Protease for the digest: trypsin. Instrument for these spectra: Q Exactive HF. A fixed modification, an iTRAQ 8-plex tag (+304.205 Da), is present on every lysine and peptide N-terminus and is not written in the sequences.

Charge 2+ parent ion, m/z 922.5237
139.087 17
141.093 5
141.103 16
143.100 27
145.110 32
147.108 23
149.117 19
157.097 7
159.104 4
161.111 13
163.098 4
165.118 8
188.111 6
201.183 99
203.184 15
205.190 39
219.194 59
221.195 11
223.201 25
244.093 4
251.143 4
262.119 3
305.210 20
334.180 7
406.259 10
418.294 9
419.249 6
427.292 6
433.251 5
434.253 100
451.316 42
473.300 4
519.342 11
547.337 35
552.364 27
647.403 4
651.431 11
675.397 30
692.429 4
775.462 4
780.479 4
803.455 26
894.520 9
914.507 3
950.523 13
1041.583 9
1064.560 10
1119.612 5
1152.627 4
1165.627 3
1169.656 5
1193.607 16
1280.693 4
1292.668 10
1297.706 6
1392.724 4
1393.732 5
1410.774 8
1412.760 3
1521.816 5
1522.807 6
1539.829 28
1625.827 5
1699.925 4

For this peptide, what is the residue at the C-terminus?
Lysine [K].

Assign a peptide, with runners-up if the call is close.
EIQQFNEVTK
Conf.: near certain
Alternative assignments: -

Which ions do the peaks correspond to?
mz,ion
451.316,y(1)
552.364,y(2)
651.431,y(3)
780.479,y(4)
894.520,y(5)
1041.583,y(6)
1169.656,y(7)
1297.706,y(8)
1410.774,y(9)
434.253,b(1)
547.337,b(2)
675.397,b(3)
803.455,b(4)
950.523,b(5)
1064.560,b(6)
1193.607,b(7)
1292.668,b(8)
1393.732,b(9)
1152.627,y(7)-NH3
1280.693,y(8)-NH3
406.259,a(1)
519.342,a(2)
647.403,a(3)
775.462,a(4)
244.093,internal NE
262.119,internal FN
305.210,intact tag

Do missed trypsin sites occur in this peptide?
None were missed.

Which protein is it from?
NADH dehydrogenase [ubiquinone] 1 beta subcomplex subunit 10 (A0A3Q1FQX8), residues 128 to 137.